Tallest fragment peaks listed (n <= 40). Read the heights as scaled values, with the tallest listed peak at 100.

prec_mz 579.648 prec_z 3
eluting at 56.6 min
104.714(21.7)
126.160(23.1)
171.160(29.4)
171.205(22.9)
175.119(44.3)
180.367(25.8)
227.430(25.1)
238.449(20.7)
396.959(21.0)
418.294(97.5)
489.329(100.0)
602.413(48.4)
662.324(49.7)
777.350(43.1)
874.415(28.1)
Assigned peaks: b2 (489.329) | b1 (418.294) | y5 (662.324) | b3 (602.413) | y1 (175.119) | y6 (777.350) | y7 (874.415)
Best hit: [+304.2054]-LALFNPDVSWDR (very high)
Modified residues: an iTRAQ 8-plex tag on the N-terminus; Elemental formula: C73[13C]7H121N20[15N]O22; Intensity explained: 68%; Bond coverage: 7 of 11; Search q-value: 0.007; Neutral mass: 1735.922 Da; Order not fixed by the main ion series: F4-N5, V8-D11

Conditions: Sampled organism(s): Capra hircus. Sample details: strain: Anhui white goat; material: ovary; itraq mix: prepubertal and pubertal ovaries. Digestion protease: trypsin. Spectra were acquired on Q Exactive HF.